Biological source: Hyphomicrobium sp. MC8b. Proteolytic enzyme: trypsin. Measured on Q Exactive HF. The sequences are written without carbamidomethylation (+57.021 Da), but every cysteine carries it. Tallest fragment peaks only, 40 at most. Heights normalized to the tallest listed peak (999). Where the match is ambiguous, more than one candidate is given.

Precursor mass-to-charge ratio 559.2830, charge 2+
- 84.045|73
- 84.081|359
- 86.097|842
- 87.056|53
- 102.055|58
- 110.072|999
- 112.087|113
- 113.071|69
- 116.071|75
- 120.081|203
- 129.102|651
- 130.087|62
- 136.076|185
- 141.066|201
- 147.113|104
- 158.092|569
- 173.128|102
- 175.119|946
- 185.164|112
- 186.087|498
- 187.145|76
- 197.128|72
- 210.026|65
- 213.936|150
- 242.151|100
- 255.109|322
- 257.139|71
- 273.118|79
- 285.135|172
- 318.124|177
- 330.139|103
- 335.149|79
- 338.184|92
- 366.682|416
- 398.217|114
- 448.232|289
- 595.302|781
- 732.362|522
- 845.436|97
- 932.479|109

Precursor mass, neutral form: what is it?
Mass (neutral) 1116.551 Da, computed as (m/z − 1.00728) × 2.

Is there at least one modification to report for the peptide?
Negative.

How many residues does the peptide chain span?
Residue count: 9.

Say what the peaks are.
* 86.097 = imm. L/I
* 87.056 = a1
* 110.072 = imm. H
* 112.087 = imm. R-NH3
* 120.081 = imm. F
* 158.092 = a2
* 175.119 = y1
* 186.087 = b2
* 255.109 = b3-H2O
* 257.139 = int(HF-CO)
* 273.118 = b3
* 285.135 = int(HF)
* 318.124 = y2-NH3
* 335.149 = y2
* 338.184 = int(SLH)
* 366.682 = y5^2
* 398.217 = int(LHF)
* 448.232 = y3
* 595.302 = y4
* 732.362 = y5
* 845.436 = y6
* 932.479 = y7

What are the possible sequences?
{"NASLHFICR": 0.99}

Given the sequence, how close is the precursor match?
Error in ppm: +1.4 (calculated m/z 559.2822).

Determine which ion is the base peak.
The peak at m/z 110.072 is assigned to imm. H, which represents the immonium ion of histidine.

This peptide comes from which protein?
Phosphoribosylformylglycinamidine synthase subunit PurQ (purQ, A0A1I7N3I4, Hyphomicrobium facile), residues 106 to 114; it is shared, with other genes numbering 1.